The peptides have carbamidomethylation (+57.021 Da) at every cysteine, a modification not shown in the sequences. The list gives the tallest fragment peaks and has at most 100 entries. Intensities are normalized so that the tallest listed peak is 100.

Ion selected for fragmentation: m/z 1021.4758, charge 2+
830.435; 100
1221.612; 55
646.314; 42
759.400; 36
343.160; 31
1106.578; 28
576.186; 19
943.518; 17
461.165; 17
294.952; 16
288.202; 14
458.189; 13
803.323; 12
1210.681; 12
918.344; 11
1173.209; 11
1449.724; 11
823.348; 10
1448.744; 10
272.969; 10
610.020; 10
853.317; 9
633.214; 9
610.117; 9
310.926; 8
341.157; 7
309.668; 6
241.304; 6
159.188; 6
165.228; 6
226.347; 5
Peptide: QDAYDGK[+43.0058]DYIALNEDLR (prob. 0.90) or [+43.0058]-QDAYDGKDYIALNEDLR (prob. 0.10)
Modified residues: carbamylation on K7
Chemical formula: C87H132N24O33
Explained intensity: 65%
Bond coverage: 8 of 16
Protein: HLA class I histocompatibility antigen, A alpha chain (HLA-A, P04439)
Position in protein: 139-155
Taxon: Homo sapiens
Interpreted peaks (best match):
288.202  y2
461.165  b4-NH3
576.186  b5-NH3
633.214  b6-NH3
646.314  y5
759.400  y6
803.323  b7-H2O
830.435  y7
943.518  y8
1106.578  y9
1221.612  y10
1449.724  y12

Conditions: The specimen is from Homo sapiens. Sample details: run type: fraction series; strain: Jurkat; material: cell lysate; extract: ubiquitinated peptides (COFRADIC enrichment); method: Q Exactive. Protease for the digest: trypsin. Spectra were acquired by HCD fragmentation.